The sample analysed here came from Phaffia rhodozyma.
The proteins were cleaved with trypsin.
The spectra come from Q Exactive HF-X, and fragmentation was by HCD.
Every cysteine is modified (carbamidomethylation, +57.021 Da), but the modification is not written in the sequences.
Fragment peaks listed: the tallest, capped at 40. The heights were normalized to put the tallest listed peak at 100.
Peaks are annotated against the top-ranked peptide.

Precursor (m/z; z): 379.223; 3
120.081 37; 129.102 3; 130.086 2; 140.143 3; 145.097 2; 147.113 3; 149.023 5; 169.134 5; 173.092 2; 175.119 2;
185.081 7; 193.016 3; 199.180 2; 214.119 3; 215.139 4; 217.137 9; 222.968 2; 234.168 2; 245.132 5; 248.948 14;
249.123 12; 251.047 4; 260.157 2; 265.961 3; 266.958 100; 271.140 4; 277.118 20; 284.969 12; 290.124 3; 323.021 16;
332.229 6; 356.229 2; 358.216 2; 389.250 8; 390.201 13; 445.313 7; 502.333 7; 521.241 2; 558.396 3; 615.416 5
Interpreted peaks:
ion	m/z
Imm-F	120.081
y1-H2O	129.102
y1-NH3	130.086
y1	147.113
a2	249.123
b2	277.118
int LMI	358.216
y2	389.250
b3	390.201
y3	502.333
b4	521.241
y4	615.416
Peptide: FELMILK(gg)K
Confidence: very high
Could also be: -
Formula: C53H90N12O13S
Monoisotopic mass: 1134.6471 Da
Explained intensity: 33%
Backbone bonds with an ion: 6 of 7
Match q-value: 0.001
Protein match: Ribosomal protein (A0A0F7SLH7)
Protein's organism: Phaffia rhodozyma